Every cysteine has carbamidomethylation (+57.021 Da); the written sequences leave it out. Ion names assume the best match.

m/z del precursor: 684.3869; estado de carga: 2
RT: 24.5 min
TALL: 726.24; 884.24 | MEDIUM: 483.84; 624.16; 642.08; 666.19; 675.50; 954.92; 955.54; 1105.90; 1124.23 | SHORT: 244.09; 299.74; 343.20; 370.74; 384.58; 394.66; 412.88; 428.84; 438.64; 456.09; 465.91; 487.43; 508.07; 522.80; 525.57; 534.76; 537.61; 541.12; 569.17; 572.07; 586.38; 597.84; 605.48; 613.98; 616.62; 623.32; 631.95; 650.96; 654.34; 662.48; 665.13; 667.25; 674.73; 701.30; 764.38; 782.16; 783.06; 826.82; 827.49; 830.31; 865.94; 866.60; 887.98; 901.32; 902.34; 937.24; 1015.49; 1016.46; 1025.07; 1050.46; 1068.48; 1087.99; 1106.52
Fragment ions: 244.09: y2, 299.74: b3, 343.20: y3, 412.88: b4, 456.09: a5, 465.91: b5-H2O, 483.84: b5, 525.57: y12-H2O++, 534.76: y12++, 624.16: b7-H2O, 642.08: b7, 675.50: precursor-H2O++, 726.24: y8, 827.49: y9, 884.24: y10, 955.54: y11, 1050.46: y12-H2O, 1068.48: y12, 1106.52: b13-H2O, 1124.23: b13
Candidate sequences:
* EGLIAGTPAGSAVPK (prob. 99%)
Molecular formula: C60H102N16O20 | Error: +9.9 ppm | Cleavages seen: 7 of 14 | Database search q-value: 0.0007 | Source protein: Orotidine 5'-phosphate decarboxylase (pyrF, A0A2T5IL24) | Protein positions: 100-114 | Order taken from the database: E1-L3, P8-A12, P14-K15

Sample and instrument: Sample organism: Trichococcus patagoniensis. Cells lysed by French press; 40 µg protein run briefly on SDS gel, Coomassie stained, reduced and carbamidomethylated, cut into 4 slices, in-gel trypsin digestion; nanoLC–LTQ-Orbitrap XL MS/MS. Experimental condition: strain: DSM 18806T; material: cells; treatment: growth at 0 °C; extract: French press lysate, in-gel tryptic digest; fraction: gel slice d. The proteins were cleaved with trypsin. Peptide fragmentation: CID. Fragments were measured at unit resolution, so match them within 0.5 m/z.